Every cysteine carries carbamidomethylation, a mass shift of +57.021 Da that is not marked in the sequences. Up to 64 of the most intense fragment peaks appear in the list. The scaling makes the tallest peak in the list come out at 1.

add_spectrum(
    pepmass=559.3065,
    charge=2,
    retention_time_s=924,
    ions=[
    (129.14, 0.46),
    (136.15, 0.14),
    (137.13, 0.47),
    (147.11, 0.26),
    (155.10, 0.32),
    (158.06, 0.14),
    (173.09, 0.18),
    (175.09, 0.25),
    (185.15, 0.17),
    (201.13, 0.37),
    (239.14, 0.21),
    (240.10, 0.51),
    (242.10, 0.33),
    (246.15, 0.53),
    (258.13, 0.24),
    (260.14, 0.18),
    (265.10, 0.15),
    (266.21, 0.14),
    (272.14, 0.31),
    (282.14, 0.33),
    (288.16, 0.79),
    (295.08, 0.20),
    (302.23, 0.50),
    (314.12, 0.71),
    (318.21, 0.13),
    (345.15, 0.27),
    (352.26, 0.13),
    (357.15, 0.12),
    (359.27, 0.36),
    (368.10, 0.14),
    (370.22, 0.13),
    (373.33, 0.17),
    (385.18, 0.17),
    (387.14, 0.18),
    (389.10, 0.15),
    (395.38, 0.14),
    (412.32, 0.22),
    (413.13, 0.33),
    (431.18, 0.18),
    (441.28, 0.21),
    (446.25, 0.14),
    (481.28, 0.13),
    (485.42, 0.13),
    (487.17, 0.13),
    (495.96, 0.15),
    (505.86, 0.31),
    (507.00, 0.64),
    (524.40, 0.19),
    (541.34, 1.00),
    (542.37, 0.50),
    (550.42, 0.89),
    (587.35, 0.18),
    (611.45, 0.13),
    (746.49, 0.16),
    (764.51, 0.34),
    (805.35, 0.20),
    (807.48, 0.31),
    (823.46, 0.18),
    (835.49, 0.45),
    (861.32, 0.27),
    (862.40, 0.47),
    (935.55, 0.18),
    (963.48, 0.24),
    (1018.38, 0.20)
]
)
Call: QR[Label:13C(6)15N(4)]PDLGSAQK[Label:13C(6)15N(2)] - 0.99
Mods: a heavy SILAC label on R2 and a heavy SILAC label on K10 | Mass error: -2.0 ppm | Explained intensity: 23% | Protein match: DNA replication licensing factor MCM4 (MCM4, P33991)
What each peak is: y1-H2O at 137.13 | y1 at 155.10 | y2-H2O at 265.10 | b2 at 295.08 | y8++ at 412.32 | y4 at 441.28 | y5-NH3 at 481.28 | parent-H2O++ at 550.42 | y6 at 611.45 | b7-H2O at 746.49 | b7 at 764.51 | y8-H2O at 805.35 | y8 at 823.46 | b8 at 835.49 | b9 at 963.48

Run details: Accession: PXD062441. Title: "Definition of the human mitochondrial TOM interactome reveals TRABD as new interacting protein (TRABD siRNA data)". Sample source (organism): Homo sapiens. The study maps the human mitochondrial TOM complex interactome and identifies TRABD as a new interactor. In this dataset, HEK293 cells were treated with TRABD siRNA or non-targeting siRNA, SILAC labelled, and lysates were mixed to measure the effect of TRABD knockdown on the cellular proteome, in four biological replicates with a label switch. Recorded for this sample: strain: HEK293 Flp-In T-REx; material: whole cell lysate; medium: SILAC DMEM high glucose with 10% dialyzed FBS; time: 72 h after siRNA transfection; silac mix: TRABD siRNA versus non-targeting siRNA. Protease for the digest: trypsin. For these measurements the instrument was Orbitrap Ascend and fragmentation was done by HCD. The fragment scans are low resolution (about ±0.5 m/z).